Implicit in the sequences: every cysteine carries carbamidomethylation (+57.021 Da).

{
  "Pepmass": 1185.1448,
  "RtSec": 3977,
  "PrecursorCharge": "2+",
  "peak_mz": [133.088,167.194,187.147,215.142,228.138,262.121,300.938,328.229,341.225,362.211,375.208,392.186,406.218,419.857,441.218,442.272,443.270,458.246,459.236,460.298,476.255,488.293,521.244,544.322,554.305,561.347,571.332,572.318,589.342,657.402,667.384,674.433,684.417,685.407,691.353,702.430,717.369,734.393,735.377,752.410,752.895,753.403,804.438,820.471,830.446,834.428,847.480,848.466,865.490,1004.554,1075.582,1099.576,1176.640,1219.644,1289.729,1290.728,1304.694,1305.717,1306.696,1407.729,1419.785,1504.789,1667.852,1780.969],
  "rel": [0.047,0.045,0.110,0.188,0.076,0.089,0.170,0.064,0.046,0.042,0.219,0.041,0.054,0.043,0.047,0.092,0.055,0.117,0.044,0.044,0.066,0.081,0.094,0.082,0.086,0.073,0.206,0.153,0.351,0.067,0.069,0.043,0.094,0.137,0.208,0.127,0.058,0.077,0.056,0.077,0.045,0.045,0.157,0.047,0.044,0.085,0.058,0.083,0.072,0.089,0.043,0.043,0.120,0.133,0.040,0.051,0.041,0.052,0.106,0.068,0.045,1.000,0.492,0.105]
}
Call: TLLNFIYPTSGSASILGLDCVK (confident, 99%)
Molecular formula: C107H173N25O33S; Theoretical neutral mass: 2368.2348 Da; Mass error: +17.0 ppm; Share of listed intensity explained: 74%; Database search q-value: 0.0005; Source protein: ABC transporter ATP-binding protein (CKN69_07625, A0A7Z8CZ40); Position in protein: 48-69; Taxon: Carnobacterium divergens
Identified fragments: a2 = 187.147; b2 = 215.142; int. LN = 228.138; int. NF = 262.121; b3 = 328.229; int. LLN = 341.225; int. LNF = 375.208; y3 = 406.218; b4 = 442.272; int. LLNF = 488.293; y4 = 521.244; a5 = 561.347; b5-H2O = 571.332; b5-NH3 = 572.318; b5 = 589.342; a6 = 674.433; b6-H2O = 684.417; b6-NH3 = 685.407; y6 = 691.353; b6 = 702.430; y15++ = 752.895; y15++ isotope = 753.403; y7 = 804.438; y16++ = 834.428; b7-H2O = 847.480; b7-NH3 = 848.466; b7 = 865.490; y9 = 1004.554; y10 = 1075.582; p-NH3++ = 1176.640; y12 = 1219.644; y13 = 1306.696; y14 = 1407.729; y15 = 1504.789; y16 = 1667.852

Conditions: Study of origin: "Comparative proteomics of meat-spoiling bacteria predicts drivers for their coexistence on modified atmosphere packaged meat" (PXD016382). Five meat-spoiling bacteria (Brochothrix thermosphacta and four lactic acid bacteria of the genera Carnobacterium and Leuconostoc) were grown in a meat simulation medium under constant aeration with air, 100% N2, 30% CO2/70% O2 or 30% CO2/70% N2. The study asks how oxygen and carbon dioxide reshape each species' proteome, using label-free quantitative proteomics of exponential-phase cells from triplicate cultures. Recorded for this sample: material: bacterial cells; medium: meat simulation medium; time: exponential growth phase. Protease for the digest: trypsin. MS/MS on Q Exactive HF-X, fragmentation by HCD.